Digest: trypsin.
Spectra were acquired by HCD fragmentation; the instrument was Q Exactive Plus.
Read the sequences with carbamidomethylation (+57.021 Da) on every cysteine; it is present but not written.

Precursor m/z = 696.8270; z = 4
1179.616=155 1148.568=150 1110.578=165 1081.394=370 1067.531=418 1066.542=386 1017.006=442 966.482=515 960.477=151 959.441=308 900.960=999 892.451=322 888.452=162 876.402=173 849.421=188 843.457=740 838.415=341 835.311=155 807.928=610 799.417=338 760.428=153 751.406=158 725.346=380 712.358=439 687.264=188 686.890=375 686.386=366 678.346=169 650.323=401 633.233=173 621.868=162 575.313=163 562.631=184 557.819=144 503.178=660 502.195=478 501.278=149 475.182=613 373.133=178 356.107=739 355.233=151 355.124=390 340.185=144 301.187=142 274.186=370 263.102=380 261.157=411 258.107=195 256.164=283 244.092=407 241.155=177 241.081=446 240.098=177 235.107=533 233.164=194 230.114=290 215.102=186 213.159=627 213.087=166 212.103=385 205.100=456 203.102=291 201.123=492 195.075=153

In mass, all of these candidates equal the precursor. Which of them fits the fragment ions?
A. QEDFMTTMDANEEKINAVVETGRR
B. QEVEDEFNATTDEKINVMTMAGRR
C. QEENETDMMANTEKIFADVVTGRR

QEDFMTTMDANEEKINAVVETGRR, listed as A.

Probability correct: 99%
Assignments: 203.102: int(TT), 230.114: a2, 235.107: int(DF-CO), 240.098: b2-H2O, 241.081: b2-NH3, 244.092: int(NE), 258.107: b2, 263.102: int(DF), 355.124: b3-H2O, 356.107: b3-NH3, 373.133: b3, 501.278: y9^2, 502.195: b4-H2O, 503.178: b4-NH3, 557.819: y10^2, 562.631: y15^3, 621.868: y11^2, 633.233: b5-H2O, 678.346: y18^3, 686.386: y12^2, 686.890: y12^2 13C, 799.417: y14-NH3^2, 807.928: y14^2, 843.457: y15^2, 892.451: y16-NH3^2, 900.960: y16^2, 966.482: y17^2, 1017.006: y18^2, 1067.531: y19^2, 1081.394: b9-H2O